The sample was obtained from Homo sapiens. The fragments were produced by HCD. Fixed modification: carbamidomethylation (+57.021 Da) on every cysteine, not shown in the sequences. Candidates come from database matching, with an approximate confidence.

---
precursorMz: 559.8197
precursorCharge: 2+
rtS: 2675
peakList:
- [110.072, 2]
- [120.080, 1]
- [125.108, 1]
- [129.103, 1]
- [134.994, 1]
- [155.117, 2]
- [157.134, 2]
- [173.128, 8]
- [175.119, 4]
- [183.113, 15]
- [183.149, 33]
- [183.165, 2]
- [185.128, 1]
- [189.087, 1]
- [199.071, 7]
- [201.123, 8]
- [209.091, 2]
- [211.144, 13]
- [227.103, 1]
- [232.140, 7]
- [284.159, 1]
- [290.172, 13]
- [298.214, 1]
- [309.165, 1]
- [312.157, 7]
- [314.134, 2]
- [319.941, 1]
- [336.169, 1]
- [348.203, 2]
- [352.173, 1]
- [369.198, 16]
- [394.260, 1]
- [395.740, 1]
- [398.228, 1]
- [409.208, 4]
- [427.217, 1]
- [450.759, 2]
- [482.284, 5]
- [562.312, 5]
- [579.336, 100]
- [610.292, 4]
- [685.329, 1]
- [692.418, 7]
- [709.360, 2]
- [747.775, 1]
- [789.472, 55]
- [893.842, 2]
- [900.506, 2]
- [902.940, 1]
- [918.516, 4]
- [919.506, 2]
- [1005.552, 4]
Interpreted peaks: 110.07: H immonium; 173.13: a2; 175.12: y1; 183.11: b2-H2O; 183.15: internal-PI-CO; 201.12: b2; 209.09: internal-EP-H2O; 211.14: internal-PI; 227.10: internal-EP; 232.14: y2; 290.17: y5++; 312.16: b3-H2O; 314.13: internal-SEP; 348.20: internal-PIH; 352.17: y3-NH3; 369.20: y3; 409.21: b4-H2O; 427.22: b4; 450.76: y8-H2O++; 482.28: y4; 562.31: y5-NH3; 579.34: y5; 692.42: y6; 789.47: y7; 900.51: y8-H2O; 918.52: y8; 1005.55: y9
Best hit: LSEPIPIHGR (0.99)
Molecular formula: C50H83N15O14 | Explained intensity: 88% | Cleavages seen: 9 of 9 | Residues whose order the peaks leave open: none